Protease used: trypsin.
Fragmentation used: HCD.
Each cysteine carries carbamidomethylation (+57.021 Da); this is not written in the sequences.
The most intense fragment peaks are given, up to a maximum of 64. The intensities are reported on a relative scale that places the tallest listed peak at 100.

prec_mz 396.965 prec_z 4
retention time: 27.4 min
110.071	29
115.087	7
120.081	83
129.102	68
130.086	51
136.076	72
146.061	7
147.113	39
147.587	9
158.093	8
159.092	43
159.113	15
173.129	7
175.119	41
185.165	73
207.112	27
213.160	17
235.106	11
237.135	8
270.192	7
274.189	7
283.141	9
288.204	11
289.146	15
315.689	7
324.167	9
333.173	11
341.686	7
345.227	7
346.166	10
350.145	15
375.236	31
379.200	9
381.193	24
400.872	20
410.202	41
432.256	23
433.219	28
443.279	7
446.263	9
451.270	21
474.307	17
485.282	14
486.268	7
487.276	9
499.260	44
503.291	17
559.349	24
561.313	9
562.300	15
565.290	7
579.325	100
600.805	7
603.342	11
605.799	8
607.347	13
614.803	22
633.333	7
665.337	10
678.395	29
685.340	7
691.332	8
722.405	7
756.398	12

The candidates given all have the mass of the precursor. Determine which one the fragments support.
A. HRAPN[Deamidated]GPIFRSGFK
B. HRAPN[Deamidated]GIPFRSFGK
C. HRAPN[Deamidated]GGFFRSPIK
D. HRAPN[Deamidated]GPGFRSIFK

Choice C, HRAPN[Deamidated]GGFFRSPIK. Looking at matched b and y ions, we get 4 for A, 4 for B, 9 for C and 4 for D.

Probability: 98%
Annotation:
110.071 H immonium
120.081 F immonium
129.102 y1-H2O+
130.086 y1-NH3+
147.113 y1+
147.587 b2++
289.146 b5++
346.166 b7++
381.193 b10+++
410.202 b11+++
562.300 y10++
605.799 b11-H2O++
614.803 b11++
691.332 b7+